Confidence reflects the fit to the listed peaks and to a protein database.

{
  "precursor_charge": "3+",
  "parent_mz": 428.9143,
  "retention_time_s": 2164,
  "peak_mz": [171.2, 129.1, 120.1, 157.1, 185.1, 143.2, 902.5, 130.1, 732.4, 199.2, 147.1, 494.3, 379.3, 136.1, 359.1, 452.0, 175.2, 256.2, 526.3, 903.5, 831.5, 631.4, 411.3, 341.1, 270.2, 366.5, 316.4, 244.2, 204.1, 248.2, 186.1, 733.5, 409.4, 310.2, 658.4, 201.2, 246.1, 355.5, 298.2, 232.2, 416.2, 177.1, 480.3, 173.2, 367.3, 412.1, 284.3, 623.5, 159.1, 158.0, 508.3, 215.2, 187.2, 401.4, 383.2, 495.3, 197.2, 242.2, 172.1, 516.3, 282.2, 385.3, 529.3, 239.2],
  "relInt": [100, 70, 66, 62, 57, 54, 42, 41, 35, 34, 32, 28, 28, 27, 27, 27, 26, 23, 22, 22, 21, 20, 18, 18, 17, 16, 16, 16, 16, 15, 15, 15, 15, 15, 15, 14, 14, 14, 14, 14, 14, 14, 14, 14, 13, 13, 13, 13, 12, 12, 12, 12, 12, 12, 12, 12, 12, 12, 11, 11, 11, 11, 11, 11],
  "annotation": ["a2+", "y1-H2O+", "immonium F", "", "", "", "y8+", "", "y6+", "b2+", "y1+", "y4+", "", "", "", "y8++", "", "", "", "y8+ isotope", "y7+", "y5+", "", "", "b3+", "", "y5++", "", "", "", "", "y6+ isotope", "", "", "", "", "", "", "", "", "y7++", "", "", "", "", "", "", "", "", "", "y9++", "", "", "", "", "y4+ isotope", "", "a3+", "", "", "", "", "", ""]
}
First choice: VVALAVTHAFEK
Assignment confidence: 99%
Precursor mass error: -2.1 ppm; Share of listed intensity explained: 41%; Protein's organism: Exaiptasia diaphana

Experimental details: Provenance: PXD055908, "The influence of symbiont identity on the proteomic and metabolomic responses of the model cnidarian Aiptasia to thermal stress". Sample organism: Exaiptasia diaphana. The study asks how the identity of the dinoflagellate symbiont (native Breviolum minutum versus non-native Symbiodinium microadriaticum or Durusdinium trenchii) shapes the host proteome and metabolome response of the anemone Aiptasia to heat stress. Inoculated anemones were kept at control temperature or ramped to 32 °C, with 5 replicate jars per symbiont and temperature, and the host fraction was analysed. Experimental condition: material: host tissue fraction (symbionts removed). The digesting enzyme was trypsin. Run on Orbitrap Fusion Lumos, fragmented with HCD. Fragments were measured at unit resolution, so match them within 0.5 m/z.